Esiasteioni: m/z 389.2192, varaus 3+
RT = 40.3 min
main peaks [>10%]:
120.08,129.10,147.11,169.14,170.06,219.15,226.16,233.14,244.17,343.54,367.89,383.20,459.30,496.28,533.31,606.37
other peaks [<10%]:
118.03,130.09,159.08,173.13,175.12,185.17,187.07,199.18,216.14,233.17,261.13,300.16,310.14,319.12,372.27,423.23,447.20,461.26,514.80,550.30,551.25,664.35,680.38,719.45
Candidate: M(ox)LGELFSKPK
Conf.: very high
Could also be: none
Molecular formula: C53H88N12O15S
Matched intensity: 69%
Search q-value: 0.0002
Protein: Acetyl-coenzyme A carboxylase carboxyl transferase subunit beta (accD, A0A2X0QC85)
Position in protein: 1-10
Taxon: Brochothrix thermosphacta
Order not shown by the fragments: M1-L2, G3-E4, S7-K8
Fragment matches: Imm-F 120.08; y1-H2O 129.10; y1-NH3 130.09; y1 147.11; internal GE-CO 159.08; internal GE 187.07; internal SK 216.14; y2-H2O 226.16; a2 233.14; y2 244.17; b2 261.13; internal LGE 300.16; prec-CH4SO+++ 367.89; b4-CH4SO 383.20; b4 447.20; y4 459.30; b5-CH4SO 496.28; y5 606.37; y6 719.45

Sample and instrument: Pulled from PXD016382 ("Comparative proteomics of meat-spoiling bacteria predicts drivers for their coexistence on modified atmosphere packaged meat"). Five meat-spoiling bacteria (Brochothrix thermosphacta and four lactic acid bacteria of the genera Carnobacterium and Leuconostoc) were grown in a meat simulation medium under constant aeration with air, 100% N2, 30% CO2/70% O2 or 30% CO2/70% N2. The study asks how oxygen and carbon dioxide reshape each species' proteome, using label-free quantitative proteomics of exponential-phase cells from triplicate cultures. Experimental condition: material: bacterial cells; medium: meat simulation medium; time: exponential growth phase. Protein digestion was performed with trypsin. The fragmentation method was HCD, and the measurements were made on Q Exactive HF-X.